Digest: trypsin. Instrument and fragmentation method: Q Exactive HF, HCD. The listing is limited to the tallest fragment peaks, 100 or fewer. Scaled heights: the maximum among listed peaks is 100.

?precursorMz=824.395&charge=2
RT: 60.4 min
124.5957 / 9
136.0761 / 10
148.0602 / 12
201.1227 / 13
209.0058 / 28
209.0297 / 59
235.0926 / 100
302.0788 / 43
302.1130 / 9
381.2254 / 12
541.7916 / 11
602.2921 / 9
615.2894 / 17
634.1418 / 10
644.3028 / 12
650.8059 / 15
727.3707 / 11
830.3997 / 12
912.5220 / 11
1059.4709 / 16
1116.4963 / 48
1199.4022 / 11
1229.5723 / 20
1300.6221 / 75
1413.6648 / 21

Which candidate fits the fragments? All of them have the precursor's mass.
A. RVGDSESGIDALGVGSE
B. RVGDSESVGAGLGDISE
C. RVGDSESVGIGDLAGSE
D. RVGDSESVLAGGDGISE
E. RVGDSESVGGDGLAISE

Answer: E
Series b and y, matched ions: 3 for A, 6 for B, 4 for C, 6 for D and 10 for E.

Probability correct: 99%
Fragment matches:
y1 148.0602
int. IS 201.1227
y2 235.0926
b13++ 615.2894
b6 644.3028
b14++ 650.8059
b8 830.3997
b11 1059.4709
b12 1116.4963
b13 1229.5723
b14 1300.6221